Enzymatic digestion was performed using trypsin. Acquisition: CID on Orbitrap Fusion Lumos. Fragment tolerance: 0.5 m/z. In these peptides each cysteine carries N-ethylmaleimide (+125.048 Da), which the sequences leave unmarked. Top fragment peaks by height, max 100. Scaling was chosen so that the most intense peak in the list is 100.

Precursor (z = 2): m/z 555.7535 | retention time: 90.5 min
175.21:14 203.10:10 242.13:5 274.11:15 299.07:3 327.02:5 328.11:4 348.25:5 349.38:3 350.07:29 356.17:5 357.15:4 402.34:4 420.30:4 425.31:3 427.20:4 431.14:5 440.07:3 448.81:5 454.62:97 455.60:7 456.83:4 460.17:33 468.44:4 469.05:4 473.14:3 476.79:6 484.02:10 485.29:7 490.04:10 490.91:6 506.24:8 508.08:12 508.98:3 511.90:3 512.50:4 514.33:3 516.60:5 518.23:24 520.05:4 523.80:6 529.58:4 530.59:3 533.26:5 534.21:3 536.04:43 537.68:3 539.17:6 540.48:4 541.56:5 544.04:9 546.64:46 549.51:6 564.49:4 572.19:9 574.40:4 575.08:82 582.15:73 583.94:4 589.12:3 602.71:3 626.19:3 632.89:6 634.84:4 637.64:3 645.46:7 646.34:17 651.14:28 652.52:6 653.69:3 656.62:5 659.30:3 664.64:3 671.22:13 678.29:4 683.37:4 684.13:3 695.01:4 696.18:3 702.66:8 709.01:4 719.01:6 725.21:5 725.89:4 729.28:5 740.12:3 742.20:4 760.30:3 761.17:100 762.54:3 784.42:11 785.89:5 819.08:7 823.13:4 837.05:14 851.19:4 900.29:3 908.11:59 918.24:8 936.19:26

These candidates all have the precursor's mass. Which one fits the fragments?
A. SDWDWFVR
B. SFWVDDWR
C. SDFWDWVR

SDFWDWVR, choice C.

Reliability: very strong, 99%
Explained peaks: y_5 (761.17); y_6^2 (454.62); y_4 (575.08); y_6 (908.11); prec-H2O^2 (546.64); b_4 (536.04); y_3 (460.17); b_3 (350.07); b_5 (651.14); b_7 (936.19); b_4-H2O (518.23); y_2 (274.11); b_6 (837.05); a_4 (508.08); b_2 (203.10); b_7-H2O (918.24)